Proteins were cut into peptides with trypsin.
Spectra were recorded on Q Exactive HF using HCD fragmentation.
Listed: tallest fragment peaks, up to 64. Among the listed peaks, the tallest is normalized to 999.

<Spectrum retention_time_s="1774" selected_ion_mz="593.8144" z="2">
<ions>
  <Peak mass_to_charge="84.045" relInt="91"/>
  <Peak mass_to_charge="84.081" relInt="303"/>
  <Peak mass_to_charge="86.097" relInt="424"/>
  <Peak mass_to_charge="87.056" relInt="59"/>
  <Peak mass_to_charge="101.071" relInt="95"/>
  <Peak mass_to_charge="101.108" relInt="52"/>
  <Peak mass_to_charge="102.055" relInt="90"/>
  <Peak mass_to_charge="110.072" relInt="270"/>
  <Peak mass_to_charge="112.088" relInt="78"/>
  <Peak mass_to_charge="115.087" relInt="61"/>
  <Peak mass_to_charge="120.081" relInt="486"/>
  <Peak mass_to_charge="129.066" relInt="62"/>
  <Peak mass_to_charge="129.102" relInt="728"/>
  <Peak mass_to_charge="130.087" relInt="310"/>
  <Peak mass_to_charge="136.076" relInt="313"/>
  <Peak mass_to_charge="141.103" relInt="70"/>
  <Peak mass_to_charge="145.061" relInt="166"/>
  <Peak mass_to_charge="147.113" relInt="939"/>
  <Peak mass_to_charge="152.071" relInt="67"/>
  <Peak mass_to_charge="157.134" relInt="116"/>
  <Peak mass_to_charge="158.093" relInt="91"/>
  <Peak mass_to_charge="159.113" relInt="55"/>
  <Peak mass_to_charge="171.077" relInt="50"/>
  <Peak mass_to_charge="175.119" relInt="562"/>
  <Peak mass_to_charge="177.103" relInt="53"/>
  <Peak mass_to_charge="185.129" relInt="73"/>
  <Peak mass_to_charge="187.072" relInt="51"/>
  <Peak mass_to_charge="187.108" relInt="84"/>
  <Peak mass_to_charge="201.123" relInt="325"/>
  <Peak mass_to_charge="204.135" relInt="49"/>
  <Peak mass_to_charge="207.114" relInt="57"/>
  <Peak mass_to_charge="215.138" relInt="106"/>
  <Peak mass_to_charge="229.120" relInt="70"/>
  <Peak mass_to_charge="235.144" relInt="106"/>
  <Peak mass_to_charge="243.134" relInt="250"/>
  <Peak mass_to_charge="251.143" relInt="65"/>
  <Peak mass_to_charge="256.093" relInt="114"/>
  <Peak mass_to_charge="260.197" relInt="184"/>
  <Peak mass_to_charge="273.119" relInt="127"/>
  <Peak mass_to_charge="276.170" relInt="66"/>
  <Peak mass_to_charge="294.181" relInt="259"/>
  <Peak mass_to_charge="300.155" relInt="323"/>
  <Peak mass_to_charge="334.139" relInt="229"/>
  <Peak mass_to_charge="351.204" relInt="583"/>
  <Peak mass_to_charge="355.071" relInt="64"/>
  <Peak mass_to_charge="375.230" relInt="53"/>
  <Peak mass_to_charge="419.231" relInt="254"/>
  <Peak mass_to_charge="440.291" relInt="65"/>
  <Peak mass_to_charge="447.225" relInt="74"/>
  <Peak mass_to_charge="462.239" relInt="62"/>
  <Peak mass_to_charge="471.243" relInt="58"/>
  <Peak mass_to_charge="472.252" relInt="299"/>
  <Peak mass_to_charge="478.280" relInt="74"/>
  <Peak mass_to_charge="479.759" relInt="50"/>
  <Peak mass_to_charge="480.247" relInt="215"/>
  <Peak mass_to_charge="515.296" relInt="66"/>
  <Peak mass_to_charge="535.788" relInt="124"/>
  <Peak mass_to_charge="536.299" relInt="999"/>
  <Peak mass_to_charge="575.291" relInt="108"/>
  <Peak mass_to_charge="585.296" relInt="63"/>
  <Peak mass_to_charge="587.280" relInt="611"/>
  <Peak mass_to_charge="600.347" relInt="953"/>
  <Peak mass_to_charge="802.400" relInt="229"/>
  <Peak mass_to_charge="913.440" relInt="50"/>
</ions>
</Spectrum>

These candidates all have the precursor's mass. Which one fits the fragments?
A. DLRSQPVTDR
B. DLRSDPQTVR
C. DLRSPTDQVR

Result: B, DLRSDPQTVR. Compare the matched b and y ions: 6 for A, 9 for B and 7 for C.

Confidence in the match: confident
Assignments: 175.119 y1 +R, 600.347 y5, 802.400 y7 +SD, 479.759 y8++ +R, 536.299 y9++ +L, 229.120 b2 +DL, 472.252 b4 +RS, 587.280 b5 +D, 913.440 b8 +PQT, 158.093 y1-NH3, 471.243 y8-NH3++, 201.123 a2, 585.296 parent-NH3++, 84.045 immonium Q-NH3, 86.097 immonium L/I, 101.071 immonium Q, 112.088 immonium R-NH3